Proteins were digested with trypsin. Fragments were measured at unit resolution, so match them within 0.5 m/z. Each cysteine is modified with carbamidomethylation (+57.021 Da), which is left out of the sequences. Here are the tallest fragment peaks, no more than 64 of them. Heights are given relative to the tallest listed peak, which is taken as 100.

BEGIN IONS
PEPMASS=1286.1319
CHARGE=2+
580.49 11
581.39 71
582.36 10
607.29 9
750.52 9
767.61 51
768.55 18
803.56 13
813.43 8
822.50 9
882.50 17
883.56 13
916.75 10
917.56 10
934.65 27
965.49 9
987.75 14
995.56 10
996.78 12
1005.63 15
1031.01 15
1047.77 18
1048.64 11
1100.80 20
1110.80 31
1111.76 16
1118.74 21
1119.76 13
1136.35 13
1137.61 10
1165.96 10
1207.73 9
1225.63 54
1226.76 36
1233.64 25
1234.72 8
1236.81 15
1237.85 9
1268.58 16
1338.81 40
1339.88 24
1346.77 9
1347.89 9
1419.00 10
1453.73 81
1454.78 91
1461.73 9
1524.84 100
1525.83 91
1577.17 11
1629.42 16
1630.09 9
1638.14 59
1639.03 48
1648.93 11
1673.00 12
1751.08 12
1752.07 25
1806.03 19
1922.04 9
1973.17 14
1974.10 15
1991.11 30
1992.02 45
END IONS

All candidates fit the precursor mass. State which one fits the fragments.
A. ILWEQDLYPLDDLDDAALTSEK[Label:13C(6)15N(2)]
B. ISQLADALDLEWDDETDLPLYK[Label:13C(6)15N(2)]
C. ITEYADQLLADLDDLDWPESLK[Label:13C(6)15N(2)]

ITEYADQLLADLDDLDWPESLK[Label:13C(6)15N(2)], candidate C. Ion types: b and y; matched: 0 for A, 1 for B and 19 for C.

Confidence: 99%
Peak identities: 581.39 y5, 767.61 y6, 882.50 y7, 995.56 y8, 1110.80 y9, 1225.63 y10, 1338.81 y11, 1453.73 y12, 1524.84 y13, 1638.14 y14, 1751.08 y15, 934.65 b8, 1047.77 b9, 1118.74 b10, 1233.64 b11, 1346.77 b12, 1461.73 b13, 1991.11 b17, 750.52 y6-NH3, 1207.73 y10-H2O, 803.56 b7-H2O, 916.75 b8-H2O, 917.56 b8-NH3, 1100.80 b10-H2O, 1673.00 b15-NH3, 1973.17 b17-H2O, 582.36 y5 13C, 768.55 y6 13C, 1048.64 b9 13C, 1111.76 y9 13C, 1119.76 b10 13C, 1226.76 y10 13C, 1234.72 b11 13C, 1339.88 y11 13C, 1347.89 b12 13C, 1454.78 y12 13C, 1525.83 y13 13C, 1639.03 y14 13C, 1974.10 b17-H2O 13C